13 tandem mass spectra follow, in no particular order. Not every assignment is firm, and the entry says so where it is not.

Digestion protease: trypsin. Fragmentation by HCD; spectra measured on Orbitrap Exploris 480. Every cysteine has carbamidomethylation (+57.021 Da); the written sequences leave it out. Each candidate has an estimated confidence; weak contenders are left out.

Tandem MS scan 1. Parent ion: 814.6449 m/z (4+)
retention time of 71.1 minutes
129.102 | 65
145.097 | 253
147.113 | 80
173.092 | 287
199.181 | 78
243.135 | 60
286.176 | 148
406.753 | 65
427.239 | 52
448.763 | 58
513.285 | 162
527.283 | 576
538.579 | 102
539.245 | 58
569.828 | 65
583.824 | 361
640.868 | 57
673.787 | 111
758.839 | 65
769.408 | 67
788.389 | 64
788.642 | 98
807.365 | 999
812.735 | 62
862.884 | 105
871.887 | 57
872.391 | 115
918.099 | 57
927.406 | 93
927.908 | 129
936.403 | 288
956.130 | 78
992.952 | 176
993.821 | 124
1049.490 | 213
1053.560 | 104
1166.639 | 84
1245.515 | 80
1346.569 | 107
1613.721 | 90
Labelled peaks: 129.102 -> y1-H2O | 145.097 -> a2 | 147.113 -> y1 | 173.092 -> b2 | 243.135 -> internal EL | 286.176 -> b3 | 538.579 -> y13^3 | 673.787 -> y10^2 | 758.839 -> y12^2 | 807.365 -> y13^2 | 862.884 -> y14-H2O^2 | 871.887 -> y14^2 | 872.391 -> y21^3 | 927.406 -> y15-H2O^2 | 927.908 -> y15-H2O^2 isotope | 936.403 -> y15^2 | 992.952 -> y16^2 | 1049.490 -> y17^2 | 1245.515 -> y9 | 1346.569 -> y10 | 1613.721 -> y13
Best candidate: TALLK[GG]QMEELIEEPGLTCCICREGYK (confidence 0.90)
Formula: C137H227N37O46S4
Calculated monoisotopic mass: 3254.5444 Da
Mass error: +1.9 ppm
Backbone bonds with an ion: 12 of 25
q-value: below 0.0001

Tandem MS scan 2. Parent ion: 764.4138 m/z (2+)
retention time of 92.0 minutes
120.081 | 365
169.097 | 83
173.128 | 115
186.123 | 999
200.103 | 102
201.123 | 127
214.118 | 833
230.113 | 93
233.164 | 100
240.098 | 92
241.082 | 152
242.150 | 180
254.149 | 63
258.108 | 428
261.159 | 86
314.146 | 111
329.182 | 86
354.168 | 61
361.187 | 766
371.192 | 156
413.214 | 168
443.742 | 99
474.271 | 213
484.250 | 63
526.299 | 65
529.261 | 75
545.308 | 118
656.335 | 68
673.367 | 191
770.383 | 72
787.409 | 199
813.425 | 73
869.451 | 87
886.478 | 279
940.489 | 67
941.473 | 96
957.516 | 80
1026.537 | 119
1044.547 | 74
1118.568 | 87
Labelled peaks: 242.150 -> b2 | 354.168 -> b3-NH3 | 371.192 -> b3 | 545.308 -> y4 | 656.335 -> y6-NH3 | 673.367 -> y6
Best candidate: QLEEARKAGQELR (confidence 0.70); else anything else (confidence 0.30)

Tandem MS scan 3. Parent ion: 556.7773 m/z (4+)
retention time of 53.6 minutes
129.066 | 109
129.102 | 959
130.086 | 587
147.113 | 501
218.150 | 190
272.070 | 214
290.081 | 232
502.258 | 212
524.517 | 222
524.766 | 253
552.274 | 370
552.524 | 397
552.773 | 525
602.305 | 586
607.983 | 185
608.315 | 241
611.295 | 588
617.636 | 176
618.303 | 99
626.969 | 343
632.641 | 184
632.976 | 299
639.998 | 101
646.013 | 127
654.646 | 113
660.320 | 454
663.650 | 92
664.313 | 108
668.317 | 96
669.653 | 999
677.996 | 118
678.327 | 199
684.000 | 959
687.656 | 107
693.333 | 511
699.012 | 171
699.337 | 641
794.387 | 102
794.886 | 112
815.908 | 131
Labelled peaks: 129.102 -> y1-H2O | 130.086 -> y1-NH3 | 147.113 -> y1 | 218.150 -> y2 | 272.070 -> b2-NH3 | 502.258 -> y10^2 | 524.766 -> y18^4 | 552.274 -> precursor-H2O^4 | 552.524 -> precursor-NH3^4 | 552.773 -> precursor-NH3^4 isotope | 611.295 -> b9^2 | 626.969 -> b16^3 | 646.013 -> y17^3 | 668.317 -> b11^2 | 669.653 -> b17^3 | 693.333 -> b18^3 | 815.908 -> b14-NH3^2
Best candidate: QCVPFRRYNGGVGRCAQAK (confidence 0.80); else anything else (confidence 0.20)

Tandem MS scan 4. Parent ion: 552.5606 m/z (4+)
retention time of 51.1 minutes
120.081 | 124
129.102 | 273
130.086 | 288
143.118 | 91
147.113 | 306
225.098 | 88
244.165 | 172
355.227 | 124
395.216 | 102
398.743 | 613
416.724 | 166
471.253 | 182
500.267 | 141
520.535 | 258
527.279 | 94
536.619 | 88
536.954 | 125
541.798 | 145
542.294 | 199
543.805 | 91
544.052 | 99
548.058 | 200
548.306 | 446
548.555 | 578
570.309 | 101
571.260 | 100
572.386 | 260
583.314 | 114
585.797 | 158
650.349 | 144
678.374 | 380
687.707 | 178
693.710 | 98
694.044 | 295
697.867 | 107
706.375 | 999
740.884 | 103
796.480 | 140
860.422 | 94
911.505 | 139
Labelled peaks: 129.102 -> y1-H2O | 130.086 -> y1-NH3 | 147.113 -> y1 | 225.098 -> internal SH | 355.227 -> y6^2 | 395.216 -> b9^3 | 398.743 -> y7^2 | 416.724 -> b6^2 | 471.253 -> b11^3 | 500.267 -> b12^3 | 541.798 -> b8^2 | 548.058 -> precursor-H2O^4 | 548.306 -> precursor-NH3^4 | 548.555 -> precursor-NH3^4 isotope | 572.386 -> y5 | 583.314 -> b9-H2O^2 | 687.707 -> b17^3 | 697.867 -> b11-NH3^2 | 706.375 -> b11^2 | 740.884 -> b12-H2O^2 | 796.480 -> y7 | 911.505 -> y8
Best candidate: YRQLRDLHTLDSHVRGIK (confidence 0.90)
Formula: C96H159N33O27
Calculated monoisotopic mass: 2206.2083 Da
Mass error: +2.3 ppm
Backbone bonds with an ion: 8 of 17
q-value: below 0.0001

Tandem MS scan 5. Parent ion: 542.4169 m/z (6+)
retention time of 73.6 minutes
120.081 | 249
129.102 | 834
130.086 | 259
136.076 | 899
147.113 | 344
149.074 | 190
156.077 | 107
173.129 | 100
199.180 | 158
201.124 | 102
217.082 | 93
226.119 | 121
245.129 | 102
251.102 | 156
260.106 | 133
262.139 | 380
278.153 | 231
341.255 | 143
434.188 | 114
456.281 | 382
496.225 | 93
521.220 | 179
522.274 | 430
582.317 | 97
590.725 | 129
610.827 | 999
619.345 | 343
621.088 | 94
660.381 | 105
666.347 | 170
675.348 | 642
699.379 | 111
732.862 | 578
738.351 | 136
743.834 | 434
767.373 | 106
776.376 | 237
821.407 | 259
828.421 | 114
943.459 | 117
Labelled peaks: 120.081 -> imm(F) | 129.102 -> y1-H2O | 130.086 -> y1-NH3 | 136.076 -> imm(Y) | 147.113 -> y1 | 260.106 -> b2 | 262.139 -> y2 | 434.188 -> y4 | 521.220 -> y5 | 590.725 -> y10^2
Best candidate: MQILVERFKPYCNFDKYDEDHSGDDK (confidence 0.60); else anything else (confidence 0.40)

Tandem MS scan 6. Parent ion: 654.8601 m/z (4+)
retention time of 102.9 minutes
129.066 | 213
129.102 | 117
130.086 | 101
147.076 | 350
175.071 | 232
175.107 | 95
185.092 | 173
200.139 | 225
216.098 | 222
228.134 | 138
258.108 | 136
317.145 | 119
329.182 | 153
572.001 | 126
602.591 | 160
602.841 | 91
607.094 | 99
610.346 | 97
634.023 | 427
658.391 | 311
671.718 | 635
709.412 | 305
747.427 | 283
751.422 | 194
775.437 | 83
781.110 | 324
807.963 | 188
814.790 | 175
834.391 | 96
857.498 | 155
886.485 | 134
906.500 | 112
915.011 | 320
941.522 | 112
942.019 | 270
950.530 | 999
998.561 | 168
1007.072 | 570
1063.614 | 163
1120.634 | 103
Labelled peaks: 129.102 -> y1-H2O | 130.086 -> y1-NH3 | 147.076 -> a2 | 175.071 -> b2 | 200.139 -> y2-H2O | 216.098 -> internal TN | 228.134 -> internal NL | 258.108 -> b3-H2O | 317.145 -> internal TTN | 329.182 -> internal TNL | 572.001 -> y15^3 | 610.346 -> y16^3 | 634.023 -> y17^3 | 658.391 -> y11^2 | 671.718 -> y18^3 | 709.412 -> y19^3 | 747.427 -> y20^3 | 751.422 -> y13^2 | 781.110 -> y21^3 | 807.963 -> y14^2 | 814.790 -> y22^3 | 857.498 -> y15^2 | 906.500 -> y16-NH3^2 | 915.011 -> y16^2 | 941.522 -> y17-H2O^2 | 942.019 -> y17-NH3^2 | 950.530 -> y17^2 | 998.561 -> y18-NH3^2 | 1007.072 -> y18^2 | 1063.614 -> y19^2 | 1120.634 -> y20^2
Best candidate: SSTTNLIADVLADTINRRRVAMAK (confidence 0.90)
Formula: C109H194N36O36S
Calculated monoisotopic mass: 2615.4177 Da
Mass error: -2.5 ppm
Backbone bonds with an ion: 11 of 23
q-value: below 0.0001

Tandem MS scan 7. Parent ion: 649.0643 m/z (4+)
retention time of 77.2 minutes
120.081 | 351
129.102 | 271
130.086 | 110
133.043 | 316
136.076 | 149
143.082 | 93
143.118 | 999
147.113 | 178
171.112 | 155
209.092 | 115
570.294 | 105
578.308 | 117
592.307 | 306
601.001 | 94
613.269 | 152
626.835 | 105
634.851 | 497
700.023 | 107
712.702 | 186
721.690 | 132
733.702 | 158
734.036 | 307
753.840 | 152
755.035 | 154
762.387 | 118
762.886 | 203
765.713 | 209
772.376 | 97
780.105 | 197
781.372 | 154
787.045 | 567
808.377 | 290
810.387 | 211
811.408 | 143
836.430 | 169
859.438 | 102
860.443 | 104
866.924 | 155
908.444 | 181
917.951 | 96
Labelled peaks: 120.081 -> imm(F) | 129.102 -> y1-H2O | 130.086 -> y1-NH3 | 133.043 -> imm(C(cam)) | 143.118 -> a2 | 147.113 -> y1 | 171.112 -> b2 | 613.269 -> y5 | 753.840 -> b13^2 | 755.035 -> y19^3 | 808.377 -> y20^3 | 810.387 -> b14^2 | 866.924 -> b15^2 | 908.444 -> b16-H2O^2
Best candidate: GLCTGCSRLDRTEIITFTAM[Oxidation]M[Oxidation]K (confidence 0.90)
Formula: C106H181N31O36S4
Calculated monoisotopic mass: 2592.2168 Da
Mass error: +4.3 ppm
Backbone bonds with an ion: 7 of 21
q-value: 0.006

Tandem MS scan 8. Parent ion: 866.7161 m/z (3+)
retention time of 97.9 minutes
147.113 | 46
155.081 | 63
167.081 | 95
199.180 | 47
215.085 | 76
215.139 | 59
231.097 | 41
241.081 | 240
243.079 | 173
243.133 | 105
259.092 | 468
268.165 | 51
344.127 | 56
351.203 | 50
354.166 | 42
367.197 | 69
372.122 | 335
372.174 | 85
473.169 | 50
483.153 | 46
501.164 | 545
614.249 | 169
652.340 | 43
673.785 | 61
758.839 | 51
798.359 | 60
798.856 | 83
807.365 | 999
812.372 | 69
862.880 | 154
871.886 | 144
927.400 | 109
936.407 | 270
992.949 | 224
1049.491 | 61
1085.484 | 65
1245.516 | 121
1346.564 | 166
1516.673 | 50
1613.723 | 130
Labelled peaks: 147.113 -> y1 | 155.081 -> internal PG | 215.085 -> a2 | 215.139 -> internal LT | 231.097 -> internal EE-CO | 241.081 -> internal EE-H2O | 243.079 -> b2 | 243.133 -> internal EL | 259.092 -> internal EE | 268.165 -> internal PGL | 344.127 -> a3 | 354.166 -> internal EEL-H2O | 367.197 -> y3 | 372.122 -> b3 | 372.174 -> internal EEL | 473.169 -> a4 | 483.153 -> b4-H2O | 501.164 -> b4 | 614.249 -> b5 | 652.340 -> y5 | 673.785 -> y10^2 | 758.839 -> y12^2 | 798.359 -> y13-H2O^2 | 798.856 -> y13-NH3^2 | 807.365 -> y13^2 | 812.372 -> y6 | 862.880 -> y14-H2O^2 | 871.886 -> y14^2 | 927.400 -> y15-H2O^2 | 936.407 -> y15^2 | 992.949 -> y16^2 | 1049.491 -> y17^2 | 1085.484 -> y8 | 1245.516 -> y9 | 1346.564 -> y10 | 1516.673 -> y12 | 1613.723 -> y13
Best candidate: [Gln->pyro-Glu]-QMEELIEEPGLTCCICREGYK (confidence 0.99)
Formula: C108H172N28O38S4
Calculated monoisotopic mass: 2597.1270 Da
Mass error: -0.2 ppm
Backbone bonds with an ion: 15 of 20
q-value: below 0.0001

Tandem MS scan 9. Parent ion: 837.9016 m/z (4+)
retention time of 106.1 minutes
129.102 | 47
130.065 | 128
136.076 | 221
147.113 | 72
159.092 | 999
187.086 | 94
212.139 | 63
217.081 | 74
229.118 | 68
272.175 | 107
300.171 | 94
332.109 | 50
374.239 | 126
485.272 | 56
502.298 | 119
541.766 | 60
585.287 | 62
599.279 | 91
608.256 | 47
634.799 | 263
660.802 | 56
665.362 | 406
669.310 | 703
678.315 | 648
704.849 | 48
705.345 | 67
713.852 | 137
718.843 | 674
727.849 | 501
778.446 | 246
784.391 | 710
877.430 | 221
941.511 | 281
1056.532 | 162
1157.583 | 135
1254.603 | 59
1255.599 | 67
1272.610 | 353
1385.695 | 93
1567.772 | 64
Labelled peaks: 129.102 -> y1-H2O | 136.076 -> imm(Y) | 147.113 -> y1 | 159.092 -> imm(W) | 217.081 -> internal DT | 229.118 -> internal ID | 272.175 -> internal LW-CO | 300.171 -> internal LW | 332.109 -> internal DTD | 374.239 -> y3 | 485.272 -> y4-NH3 | 502.298 -> y4 | 665.362 -> y5 | 778.446 -> y6 | 941.511 -> y7 | 1056.532 -> y8 | 1157.583 -> y9 | 1254.603 -> y10-H2O | 1255.599 -> y10-H2O isotope | 1272.610 -> y10 | 1385.695 -> y11
Best candidate: MK[GG]PTNNVMFDDASVLWIDTDYIYQNLK (confidence 0.90)
Formula: C150H226N36O47S2
Calculated monoisotopic mass: 3347.5843 Da
Mass error: -2.1 ppm
Backbone bonds with an ion: 10 of 26
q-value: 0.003

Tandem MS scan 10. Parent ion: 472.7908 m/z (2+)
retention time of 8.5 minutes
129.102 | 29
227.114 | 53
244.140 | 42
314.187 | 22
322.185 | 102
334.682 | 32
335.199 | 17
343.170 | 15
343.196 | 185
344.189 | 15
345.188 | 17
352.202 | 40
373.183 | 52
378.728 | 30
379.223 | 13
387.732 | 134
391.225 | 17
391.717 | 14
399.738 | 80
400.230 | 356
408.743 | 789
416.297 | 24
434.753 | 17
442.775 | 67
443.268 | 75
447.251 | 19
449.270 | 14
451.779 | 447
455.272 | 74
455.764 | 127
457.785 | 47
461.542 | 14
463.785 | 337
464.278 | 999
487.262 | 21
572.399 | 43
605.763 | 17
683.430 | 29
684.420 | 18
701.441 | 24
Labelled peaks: 129.102 -> y1-H2O | 227.114 -> b2-NH3 | 244.140 -> b2 | 334.682 -> b5-NH3^2 | 343.196 -> b5^2 | 345.188 -> a3 | 373.183 -> b3 | 391.225 -> b6-NH3^2 | 399.738 -> b6^2 | 416.297 -> y3 | 463.785 -> precursor-H2O^2 | 464.278 -> precursor-NH3^2 | 572.399 -> y4 | 683.430 -> y5-H2O | 684.420 -> y5-NH3 | 701.441 -> y5
Best candidate: SRERRLK (confidence 0.80); else anything else (confidence 0.20)

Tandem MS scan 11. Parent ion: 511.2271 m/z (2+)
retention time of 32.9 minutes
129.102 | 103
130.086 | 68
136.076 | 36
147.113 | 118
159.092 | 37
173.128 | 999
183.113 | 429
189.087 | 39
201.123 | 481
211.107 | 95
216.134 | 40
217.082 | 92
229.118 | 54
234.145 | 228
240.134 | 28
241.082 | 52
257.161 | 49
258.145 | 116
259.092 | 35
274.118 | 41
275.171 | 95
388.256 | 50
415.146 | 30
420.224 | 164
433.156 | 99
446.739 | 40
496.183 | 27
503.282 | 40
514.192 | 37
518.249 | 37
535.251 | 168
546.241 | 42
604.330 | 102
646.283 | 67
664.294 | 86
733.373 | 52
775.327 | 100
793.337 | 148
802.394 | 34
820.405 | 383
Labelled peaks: 129.102 -> y1-H2O | 130.086 -> y1-NH3 | 147.113 -> y1 | 201.123 -> a2 | 211.107 -> b2-H2O | 229.118 -> b2 | 257.161 -> y2-H2O | 258.145 -> y2-NH3 | 275.171 -> y2 | 535.251 -> y4 | 646.283 -> y5-H2O | 664.294 -> y5 | 775.327 -> y6-H2O | 793.337 -> y6
Best candidate: EVEEEMQK (confidence 0.95)
Formula: C41H68N10O18S
Calculated monoisotopic mass: 1020.4434 Da
Mass error: -3.6 ppm
Backbone bonds with an ion: 5 of 7
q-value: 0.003

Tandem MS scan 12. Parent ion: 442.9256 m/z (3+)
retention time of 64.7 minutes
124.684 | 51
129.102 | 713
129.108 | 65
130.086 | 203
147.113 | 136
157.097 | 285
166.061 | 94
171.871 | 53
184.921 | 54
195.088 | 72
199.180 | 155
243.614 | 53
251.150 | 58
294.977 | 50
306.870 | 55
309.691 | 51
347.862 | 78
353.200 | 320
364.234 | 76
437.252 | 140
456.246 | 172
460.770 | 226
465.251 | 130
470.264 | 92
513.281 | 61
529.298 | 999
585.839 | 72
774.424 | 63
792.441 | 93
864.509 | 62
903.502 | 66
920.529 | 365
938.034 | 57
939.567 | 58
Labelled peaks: 129.102 -> y1-H2O | 130.086 -> y1-NH3 | 147.113 -> y1 | 251.150 -> internal LH | 353.200 -> y8^3 | 437.252 -> precursor-NH3^3 | 460.770 -> b7^2 | 529.298 -> y8^2 | 585.839 -> y9^2 | 903.502 -> b7-NH3 | 920.529 -> b7
Best candidate: RLHTGIK[GG]PYK (confidence 0.15); else RIHTGIK[GG]PYK (confidence 0.15); else anything else (confidence 0.70)
Mass alone cannot separate the I and L versions.

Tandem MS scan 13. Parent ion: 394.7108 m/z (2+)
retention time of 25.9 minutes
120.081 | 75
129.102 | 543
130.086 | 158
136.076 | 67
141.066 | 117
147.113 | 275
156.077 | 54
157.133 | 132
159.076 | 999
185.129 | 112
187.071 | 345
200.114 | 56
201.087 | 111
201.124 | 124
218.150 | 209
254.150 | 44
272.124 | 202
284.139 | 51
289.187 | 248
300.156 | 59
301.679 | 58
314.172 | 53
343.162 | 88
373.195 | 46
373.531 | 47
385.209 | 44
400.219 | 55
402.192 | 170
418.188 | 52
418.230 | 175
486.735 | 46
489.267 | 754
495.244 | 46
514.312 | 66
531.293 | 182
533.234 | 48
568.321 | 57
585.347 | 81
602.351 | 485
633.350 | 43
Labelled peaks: 129.102 -> y1-H2O | 130.086 -> y1-NH3 | 147.113 -> y1 | 157.133 -> internal AL-CO | 159.076 -> a2 | 185.129 -> internal AL | 187.071 -> b2 | 201.087 -> internal AE | 201.124 -> y2-NH3 | 218.150 -> y2 | 272.124 -> internal AEA | 289.187 -> y3 | 300.156 -> b3 | 301.679 -> y6^2 | 314.172 -> internal LAE | 343.162 -> internal AEAA | 385.209 -> internal ALAE | 400.219 -> y4-H2O | 418.230 -> y4 | 489.267 -> y5 | 602.351 -> y6
Best candidate: DALAEAAK (confidence 0.95)
Formula: C33H57N9O13
Calculated monoisotopic mass: 787.4076 Da
Mass error: -0.7 ppm
Backbone bonds with an ion: 6 of 7
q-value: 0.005